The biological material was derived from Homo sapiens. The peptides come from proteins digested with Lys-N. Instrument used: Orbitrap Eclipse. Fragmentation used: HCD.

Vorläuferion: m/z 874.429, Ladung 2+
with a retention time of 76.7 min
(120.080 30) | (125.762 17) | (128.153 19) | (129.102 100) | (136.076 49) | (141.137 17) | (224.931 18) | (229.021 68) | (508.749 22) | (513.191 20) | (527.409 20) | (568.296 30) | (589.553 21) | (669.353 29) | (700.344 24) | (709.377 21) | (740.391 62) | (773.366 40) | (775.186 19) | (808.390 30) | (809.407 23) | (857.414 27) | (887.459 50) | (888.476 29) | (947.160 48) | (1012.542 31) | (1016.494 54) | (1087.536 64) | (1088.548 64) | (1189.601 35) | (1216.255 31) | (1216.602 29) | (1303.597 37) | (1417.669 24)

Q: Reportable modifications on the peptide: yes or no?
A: No modifications to list.

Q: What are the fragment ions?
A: b7 (669.353) | b8 (740.391) | b9 (887.459) | b10 (1016.494) | b10²⁺ (508.749) | b11 (1087.536) | b13 (1303.597) | b14 (1417.669) | b15²⁺ (773.366) | immonium F (120.080) | b11 13C (1088.548)

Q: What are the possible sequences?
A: KGPDGLTAFEATDNQAI (prob. 99%)

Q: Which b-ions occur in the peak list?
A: b7, b8, b9, b10, b11, b13, b14 and b15.

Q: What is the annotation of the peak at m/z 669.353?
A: The peak at m/z 669.353 comes from b7, that is, the first 7 residues (KGPDGLT), charge 1+.

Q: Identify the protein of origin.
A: Myotrophin (MTPN, P58546), residues 97 to 113.